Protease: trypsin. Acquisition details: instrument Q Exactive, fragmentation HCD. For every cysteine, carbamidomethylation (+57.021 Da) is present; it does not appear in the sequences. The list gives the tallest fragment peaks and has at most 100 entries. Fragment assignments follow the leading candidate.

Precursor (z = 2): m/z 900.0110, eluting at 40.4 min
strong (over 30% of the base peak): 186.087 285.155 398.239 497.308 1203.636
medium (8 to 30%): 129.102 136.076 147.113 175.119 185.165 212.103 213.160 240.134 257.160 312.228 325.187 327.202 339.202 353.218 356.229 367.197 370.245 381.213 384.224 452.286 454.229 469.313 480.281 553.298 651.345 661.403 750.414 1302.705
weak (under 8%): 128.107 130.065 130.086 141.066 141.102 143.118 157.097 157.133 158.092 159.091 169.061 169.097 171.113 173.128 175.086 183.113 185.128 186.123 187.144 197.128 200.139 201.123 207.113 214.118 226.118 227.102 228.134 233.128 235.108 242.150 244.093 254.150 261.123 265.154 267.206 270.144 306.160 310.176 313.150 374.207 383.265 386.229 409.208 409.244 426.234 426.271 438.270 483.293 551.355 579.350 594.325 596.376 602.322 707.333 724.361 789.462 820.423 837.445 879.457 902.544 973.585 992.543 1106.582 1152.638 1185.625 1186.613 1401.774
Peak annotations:
y(1): 147.11
y(2): 310.18
y(3): 367.20
y(4): 480.28
y(5): 594.33
y(6): 651.35
y(7): 750.41
y(8): 879.46
y(9): 992.54
y(10): 1106.58
y(11): 1203.64
y(11)^2+: 602.32
y(12): 1302.71
y(13): 1401.77
b(2): 186.09
b(3): 285.16
b(4): 398.24
b(5): 497.31
b(6): 596.38
y(1)-H2O: 129.10
y(1)-NH3: 130.09
y(11)-H2O: 1185.63
y(11)-NH3: 1186.61
b(2)-NH3: 169.06
b(4)-NH3: 381.21
b(6)-NH3: 579.35
b(8)-H2O: 789.46
b(9)-H2O: 902.54
a(2): 158.09
a(3): 257.16
a(4): 370.25
a(5): 469.31
internal-IG-CO: 143.12
internal-VG: 157.10
internal-IG: 171.11
internal-VL-CO: 185.17
internal-NV-CO: 186.12
internal-VP: 197.13
internal-NL-CO: 200.14
internal-PN: 212.10
internal-VL: 213.16
internal-NV: 214.12
internal-NL: 228.13
internal-VLV: 312.23
internal-PNL: 325.19
internal-NVL: 327.20
internal-VGNI: 384.22
internal-NVLV: 426.27
internal-PNLE: 454.23
internal-PNLEV: 553.30
immonium Y: 136.08
ID: ANVLVVPNLEVGNIGYK
Assignment confidence: firm, 99%
Competing matches: nothing close
Formula: C82H135N21O24
Theoretical neutral mass: 1797.9989 Da
Bonds covered: 15 of 16
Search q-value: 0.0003
Order not shown by the fragments: A1-N2